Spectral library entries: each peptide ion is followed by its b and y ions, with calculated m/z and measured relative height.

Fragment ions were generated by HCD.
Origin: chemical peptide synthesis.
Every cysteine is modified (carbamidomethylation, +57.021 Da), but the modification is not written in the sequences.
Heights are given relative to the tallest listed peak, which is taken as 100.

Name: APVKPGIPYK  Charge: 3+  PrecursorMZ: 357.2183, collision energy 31
147.1128[100] [y1]
169.0972[8] [b2]
204.1181[9] [y3++]
268.1656[1] [b3]
310.1761[3] [y2]
396.2605[3] [b4]
401.7447[4] [y7++]
407.2289[28] [y3]
451.2789[2] [y8++]
499.8053[15] [y9++]
520.3130[1] [y4]
550.3348[3] [b6]
577.3344[2] [y5]
663.4188[1] [b7]
674.3872[16] [y6]
802.4822[4] [y7]

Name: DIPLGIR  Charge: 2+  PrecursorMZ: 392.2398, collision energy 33
175.1190[20] [y1]
229.1183[5] [b2]
229.6579[1] [y4++]
278.1843[29] [y5++]
288.2030[3] [y2]
326.1711[1] [b3]
345.2245[61] [y3]
458.3085[75] [y4]
555.3613[100] [y5]

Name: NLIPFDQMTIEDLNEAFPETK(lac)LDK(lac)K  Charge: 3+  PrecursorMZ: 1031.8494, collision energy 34
147.1128[5] [y1]
228.1343[57] [b2]
341.2183[51] [b3]
347.2289[25] [y2]
438.2711[1] [b4]
462.2558[13] [y3]
551.8032[22] [y8++]
575.3399[14] [y4]
625.3373[5] [y9++]
775.4560[8] [y5]
828.4250[1] [b7]
876.5037[20] [y6]
959.4655[3] [b8]
1005.5463[7] [y7]
1060.5132[2] [b9]
1102.5990[100] [y8]
1249.6675[26] [y9]
1302.6399[1] [b11]
1320.7046[12] [y10]
1417.6667[5] [b12]
1449.7472[5] [y11]
1563.7900[5] [y12]
1676.8741[1] [y13]
1920.9437[1] [y15]

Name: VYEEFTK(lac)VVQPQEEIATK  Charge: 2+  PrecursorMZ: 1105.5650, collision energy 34
147.1128[24] [y1]
263.1390[21] [b2]
319.1976[29] [y3]
432.2816[35] [y4]
561.3243[19] [y5]
915.4782[100] [y8]
1043.5367[27] [y9]
1142.6052[39] [y10]
1441.7897[22] [y12]

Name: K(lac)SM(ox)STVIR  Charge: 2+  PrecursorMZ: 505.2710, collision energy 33
175.1190[47] [y1]
288.1554[30] [b2]
288.2030[18] [y2]
361.6969[1] [y6++]
387.2714[16] [y3]
405.2129[2] [y7++]
435.1908[9] [b3]
488.3191[21] [y4]
522.2228[3] [b4]
575.3511[80] [y5]
722.3865[61] [y6]
809.4186[100] [y7]